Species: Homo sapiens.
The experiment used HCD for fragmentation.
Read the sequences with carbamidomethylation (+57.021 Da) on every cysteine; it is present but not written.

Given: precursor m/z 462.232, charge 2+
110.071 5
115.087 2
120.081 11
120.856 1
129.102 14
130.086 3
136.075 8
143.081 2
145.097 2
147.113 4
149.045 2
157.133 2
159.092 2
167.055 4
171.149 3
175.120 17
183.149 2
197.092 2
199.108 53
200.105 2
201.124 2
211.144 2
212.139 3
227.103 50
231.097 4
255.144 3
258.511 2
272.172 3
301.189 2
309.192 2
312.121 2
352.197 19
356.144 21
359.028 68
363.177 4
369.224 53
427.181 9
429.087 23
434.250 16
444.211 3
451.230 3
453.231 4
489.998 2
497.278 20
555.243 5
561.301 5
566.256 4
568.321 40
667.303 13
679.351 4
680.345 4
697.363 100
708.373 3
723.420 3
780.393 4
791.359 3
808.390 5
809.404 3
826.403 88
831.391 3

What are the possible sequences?
PEEAQPPR, 0.99

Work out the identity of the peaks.
697.36 [y6]; 826.40 [y7]; 369.22 [y3]; 199.11 [a2]; 227.10 [b2]; 568.32 [y5]; 356.14 [b3]; 497.28 [y4]; 352.20 [y3-NH3]; 175.12 [y1]; 427.18 [b4]; 555.24 [b5]; 808.39 [y7-H2O]; 679.35 [y6-H2O]; 453.23 [prec-H2O^2+]; 680.35 [y6-NH3]; 255.14 [y2-NH3]; 272.17 [y2]; 200.11 [internal AQ]

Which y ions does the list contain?
y1, y2, y3, y4, y5, y6 and y7.

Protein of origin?
B-cell CLL/lymphoma 7 protein family member C (BCL7C, Q8WUZ0), residues 135 to 142.

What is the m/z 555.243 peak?
That peak, m/z 555.243, is b5: the first 5 residues (PEEAQ), charge 1+.